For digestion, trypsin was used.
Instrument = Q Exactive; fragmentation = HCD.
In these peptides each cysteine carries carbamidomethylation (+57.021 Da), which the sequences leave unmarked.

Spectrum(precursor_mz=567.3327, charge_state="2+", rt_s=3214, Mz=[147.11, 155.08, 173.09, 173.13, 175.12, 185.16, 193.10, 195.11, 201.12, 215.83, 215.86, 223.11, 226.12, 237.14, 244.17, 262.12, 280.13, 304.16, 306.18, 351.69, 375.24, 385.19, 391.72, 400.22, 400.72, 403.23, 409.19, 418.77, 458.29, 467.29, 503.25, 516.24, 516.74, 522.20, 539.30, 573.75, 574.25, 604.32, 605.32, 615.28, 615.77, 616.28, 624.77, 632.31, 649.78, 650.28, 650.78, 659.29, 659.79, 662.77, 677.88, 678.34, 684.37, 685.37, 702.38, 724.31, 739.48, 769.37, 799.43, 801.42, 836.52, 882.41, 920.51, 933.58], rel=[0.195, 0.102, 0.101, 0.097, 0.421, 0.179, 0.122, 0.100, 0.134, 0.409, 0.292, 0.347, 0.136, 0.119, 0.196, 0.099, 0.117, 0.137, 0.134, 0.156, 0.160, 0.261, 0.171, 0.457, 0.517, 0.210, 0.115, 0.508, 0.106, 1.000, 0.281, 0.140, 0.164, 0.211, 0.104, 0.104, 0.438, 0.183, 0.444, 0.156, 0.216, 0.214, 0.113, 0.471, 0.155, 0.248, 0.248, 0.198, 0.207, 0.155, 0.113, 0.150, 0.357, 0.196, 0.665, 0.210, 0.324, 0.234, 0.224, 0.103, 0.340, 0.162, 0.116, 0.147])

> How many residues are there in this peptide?
Number of residues: 11.

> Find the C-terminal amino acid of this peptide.
Residue: lysine (K).

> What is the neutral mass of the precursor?
From (m/z − 1.00728) × 2 we get 1132.651 Da.

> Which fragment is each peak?
147.11 y1; 173.09 a2; 244.17 y2; 280.13 b3-18; 418.77 y8^2; 458.29 y9-18^2; 467.29 y9^2; 739.48 y7; 836.52 y8; 933.58 y9

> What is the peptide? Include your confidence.
EAPPPALLTPK
How sure: 99%

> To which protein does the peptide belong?
Proline rich coiled-coil 2A (PRRC2A, E1BAF6), residues 1344 to 1354.

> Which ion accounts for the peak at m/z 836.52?
The peak at m/z 836.52 is the ion y8, which here means the last 8 residues (PPALLTPK), charge 1+.